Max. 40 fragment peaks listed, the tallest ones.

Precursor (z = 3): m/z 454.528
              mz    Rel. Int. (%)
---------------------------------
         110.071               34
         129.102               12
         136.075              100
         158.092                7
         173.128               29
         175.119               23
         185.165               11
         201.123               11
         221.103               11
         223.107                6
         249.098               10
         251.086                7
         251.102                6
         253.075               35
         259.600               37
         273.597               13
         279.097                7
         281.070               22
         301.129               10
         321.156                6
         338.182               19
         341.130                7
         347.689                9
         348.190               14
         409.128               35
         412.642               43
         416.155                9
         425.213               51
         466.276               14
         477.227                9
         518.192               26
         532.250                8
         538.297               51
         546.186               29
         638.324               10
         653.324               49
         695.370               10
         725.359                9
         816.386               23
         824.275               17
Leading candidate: C[+39.9949]HQHYDLSYR
Certainty: more likely than not
Other contenders: -
Neutral mass: 1360.562 Da
Assigned peaks: 110.071 (immonium H), 136.075 (immonium Y), 158.092 (y(1)-NH3), 173.128 (internal-LS-CO), 175.119 (y(1)), 201.123 (internal-LS), 223.107 (internal-SY-CO), 251.102 (internal-SY), 253.075 (a(2)), 273.597 (b(4)++), 279.097 (internal-YD), 281.070 (b(2)), 301.129 (internal-HY), 321.156 (y(2)-NH3), 338.182 (y(2)), 409.128 (b(3)), 412.642 (b(6)++), 416.155 (internal-HYD), 425.213 (y(3)), 477.227 (y(7)++), 518.192 (a(4)), 532.250 (y(8)-H2O++), 538.297 (y(4)), 546.186 (b(4)), 653.324 (y(5)), 816.386 (y(6)), 824.275 (b(6))

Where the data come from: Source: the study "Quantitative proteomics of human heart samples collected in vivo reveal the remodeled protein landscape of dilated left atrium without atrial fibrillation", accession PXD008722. Taxonomy: Homo sapiens. Sample details: material: right atrium biopsy; clinical group: mitral valve regurgitation; fraction: 2. Peptides were produced with trypsin as the protease. Instrument used: Q Exactive. Fragmentation used: HCD.